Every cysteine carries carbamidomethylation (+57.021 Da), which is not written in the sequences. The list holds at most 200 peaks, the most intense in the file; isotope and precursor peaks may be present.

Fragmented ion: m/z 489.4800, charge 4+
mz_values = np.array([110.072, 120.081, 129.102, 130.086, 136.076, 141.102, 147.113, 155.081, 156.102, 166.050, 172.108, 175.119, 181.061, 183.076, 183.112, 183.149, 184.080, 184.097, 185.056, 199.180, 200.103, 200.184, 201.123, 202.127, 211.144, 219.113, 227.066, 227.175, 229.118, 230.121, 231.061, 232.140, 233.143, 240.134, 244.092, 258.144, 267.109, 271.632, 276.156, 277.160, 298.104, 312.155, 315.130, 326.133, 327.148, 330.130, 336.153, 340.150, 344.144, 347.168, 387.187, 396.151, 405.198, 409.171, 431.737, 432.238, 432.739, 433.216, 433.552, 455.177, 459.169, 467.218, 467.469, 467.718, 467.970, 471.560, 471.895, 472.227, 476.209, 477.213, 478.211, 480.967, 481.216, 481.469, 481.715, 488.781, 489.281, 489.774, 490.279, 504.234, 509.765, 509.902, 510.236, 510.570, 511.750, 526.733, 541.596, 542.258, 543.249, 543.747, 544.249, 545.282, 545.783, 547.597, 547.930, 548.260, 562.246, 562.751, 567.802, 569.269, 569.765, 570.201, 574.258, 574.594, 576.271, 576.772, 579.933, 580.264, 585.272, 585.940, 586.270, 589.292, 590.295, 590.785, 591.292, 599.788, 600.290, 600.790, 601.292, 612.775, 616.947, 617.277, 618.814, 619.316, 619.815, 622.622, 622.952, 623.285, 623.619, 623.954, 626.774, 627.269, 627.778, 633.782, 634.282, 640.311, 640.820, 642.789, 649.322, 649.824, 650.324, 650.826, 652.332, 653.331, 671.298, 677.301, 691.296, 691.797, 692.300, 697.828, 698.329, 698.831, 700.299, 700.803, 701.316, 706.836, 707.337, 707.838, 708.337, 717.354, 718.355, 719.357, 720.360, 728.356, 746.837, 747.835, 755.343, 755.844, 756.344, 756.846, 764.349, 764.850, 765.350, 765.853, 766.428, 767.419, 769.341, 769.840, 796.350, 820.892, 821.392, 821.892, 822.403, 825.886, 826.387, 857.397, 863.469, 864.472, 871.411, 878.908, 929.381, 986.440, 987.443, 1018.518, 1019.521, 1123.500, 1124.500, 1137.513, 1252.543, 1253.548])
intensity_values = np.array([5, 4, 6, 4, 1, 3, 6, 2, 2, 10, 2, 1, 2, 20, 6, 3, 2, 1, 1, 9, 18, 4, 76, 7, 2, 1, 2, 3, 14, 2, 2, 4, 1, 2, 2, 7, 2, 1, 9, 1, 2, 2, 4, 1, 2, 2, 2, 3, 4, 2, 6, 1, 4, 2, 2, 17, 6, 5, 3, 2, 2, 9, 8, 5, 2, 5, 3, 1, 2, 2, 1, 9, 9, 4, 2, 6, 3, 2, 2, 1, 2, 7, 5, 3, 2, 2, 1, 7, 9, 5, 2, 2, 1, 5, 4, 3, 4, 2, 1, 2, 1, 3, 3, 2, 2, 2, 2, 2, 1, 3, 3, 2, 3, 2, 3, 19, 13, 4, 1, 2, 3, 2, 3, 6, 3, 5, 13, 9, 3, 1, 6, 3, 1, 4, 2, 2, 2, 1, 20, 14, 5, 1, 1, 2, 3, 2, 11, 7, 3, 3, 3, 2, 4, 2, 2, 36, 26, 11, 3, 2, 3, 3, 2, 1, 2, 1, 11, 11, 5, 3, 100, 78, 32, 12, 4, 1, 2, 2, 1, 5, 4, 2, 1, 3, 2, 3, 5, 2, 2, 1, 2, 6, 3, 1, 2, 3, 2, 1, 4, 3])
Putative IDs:
* AQDLDDVIREEEHEEK	99%
Formula: C80H127N23O34
Theoretical neutral mass: 1953.8916 Da
Matched intensity: 64%
Backbone bonds with an ion: 12 of 15
Protein's organism: Homo sapiens
Observed mass: 1953.891 Da
Order taken from the database: A1-Q2, I8-R9
Peaks accounted for: 147.113 = y1 | 276.156 = y2 | 405.198 = y3 | 542.258 = y4 | 271.632 = y4^2+ | 671.298 = y5 | 336.153 = y5^2+ | 929.381 = y7 | 599.788 = y9^2+ | 649.322 = y10^2+ | 433.216 = y10^3+ | 706.836 = y11^2+ | 471.560 = y11^3+ | 764.349 = y12^2+ | 509.902 = y12^3+ | 820.892 = y13^2+ | 547.597 = y13^3+ | 585.940 = y14^3+ | 200.103 = b2 | 315.130 = b3 | 129.102 = y1-H2O | 130.086 = y1-NH3 | 258.144 = y2-H2O | 387.187 = y3-H2O | 327.148 = y5-H2O^2+ | 590.785 = y9-H2O^2+ | 697.828 = y11-H2O^2+ | 755.343 = y12-H2O^2+ | 755.844 = y12-NH3^2+ | 183.076 = b2-NH3 | 298.104 = b3-NH3 | 172.108 = a2 | 201.123 = int DL-CO | 229.118 = int DL | 231.061 = int DD | 244.092 = int QD | 267.109 = int EH | 330.130 = int DDV | 344.144 = int DLD | 396.151 = int EEH | 459.169 = int DLDD | 110.072 = Imm-H | 184.080 = b2-NH3 isotope | 202.127 = int DL-CO isotope | 230.121 = int DL isotope | 277.160 = y2 isotope | 433.552 = y10^3+ isotope | 471.895 = y11^3+ isotope | 472.227 = y11^3+ 2nd isotope | 510.236 = y12^3+ isotope | 510.570 = y12^3+ 2nd isotope | 547.930 = y13^3+ isotope | 586.270 = y14^3+ isotope | 591.292 = y9-H2O^2+ isotope | 600.290 = y9^2+ isotope | 600.790 = y9^2+ 2nd isotope | 601.292 = y9^2+ 3rd isotope | 649.824 = y10^2+ isotope | 650.324 = y10^2+ 2nd isotope | 650.826 = y10^2+ 3rd isotope | 698.329 = y11-H2O^2+ isotope | 698.831 = y11-H2O^2+ 2nd isotope | 707.337 = y11^2+ isotope | 707.838 = y11^2+ 2nd isotope | 708.337 = y11^2+ 3rd isotope | 756.344 = y12-NH3^2+ isotope | 756.846 = y12-NH3^2+ 2nd isotope | 764.850 = y12^2+ isotope | 765.350 = y12^2+ 2nd isotope | 765.853 = y12^2+ 3rd isotope | 821.392 = y13^2+ isotope | 821.892 = y13^2+ 2nd isotope

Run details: The sample comes from Homo sapiens. Ion dissociation was performed by HCD.